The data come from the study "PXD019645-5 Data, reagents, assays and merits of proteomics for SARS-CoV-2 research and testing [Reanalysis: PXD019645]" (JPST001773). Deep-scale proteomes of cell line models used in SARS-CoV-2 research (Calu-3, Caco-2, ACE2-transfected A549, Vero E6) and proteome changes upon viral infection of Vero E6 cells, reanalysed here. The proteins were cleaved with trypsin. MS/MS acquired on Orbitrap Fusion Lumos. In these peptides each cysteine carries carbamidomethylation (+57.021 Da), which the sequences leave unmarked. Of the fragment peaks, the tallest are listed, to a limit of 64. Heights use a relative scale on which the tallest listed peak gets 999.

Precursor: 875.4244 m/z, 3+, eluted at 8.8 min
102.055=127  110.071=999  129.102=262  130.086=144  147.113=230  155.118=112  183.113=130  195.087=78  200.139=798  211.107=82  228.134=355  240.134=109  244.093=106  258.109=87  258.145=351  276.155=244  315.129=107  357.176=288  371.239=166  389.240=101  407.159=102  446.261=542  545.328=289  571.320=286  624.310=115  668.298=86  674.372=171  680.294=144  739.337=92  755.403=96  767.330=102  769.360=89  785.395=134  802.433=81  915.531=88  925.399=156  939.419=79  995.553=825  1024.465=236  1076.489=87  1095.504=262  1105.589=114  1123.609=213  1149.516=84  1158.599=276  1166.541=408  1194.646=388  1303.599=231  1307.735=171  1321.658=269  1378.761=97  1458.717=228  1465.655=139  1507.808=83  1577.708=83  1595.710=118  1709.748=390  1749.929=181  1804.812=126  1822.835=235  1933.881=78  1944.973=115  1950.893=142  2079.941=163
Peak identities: 147.113 y1 +K, 276.155 y2 +E, 389.240 y3 +L, 446.261 y4 +G, 545.328 y5 +V, 674.372 y6 +E, 802.433 y7 +Q, 1158.599 y10 +NEL, 1321.658 y11 +Y, 1458.717 y12 +H, 1944.973 y18, 228.134 b2 +NL, 357.176 b3 +E, 680.294 b6 +EGH, 767.330 b7 +S, 925.399 b9 +SA, 1024.465 b10 +V, 1095.504 b11 +A, 1166.541 b12 +A, 1303.599 b13 +H, 1709.748 b16 +YNE, 1822.835 b17 +L, 1950.893 b18 +Q, 2079.941 b19 +E, 129.102 y1-H2O, 130.086 y1-NH3, 258.145 y2-H2O, 211.107 b2-NH3, 1149.516 b12-NH3, 1804.812 b17-H2O, 1933.881 b18-NH3, 200.139 a2, 739.337 a7, 195.087 internal-GH, 244.093 internal-NE, 258.109 internal-QE, 102.055 immonium E, 110.071 immonium H
Candidate: NLEEGHSSAVAAHYNELQEVGLEK
Posterior probability: 0.99
Chemical formula: C112H174N32O41
Mass error: -0.0 ppm
Explained intensity: 68%
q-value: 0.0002
Neutral mass: 2623.251 Da
Residues whose order the peaks leave open: N1-L2, E4-H6, S8-A9, N15-E16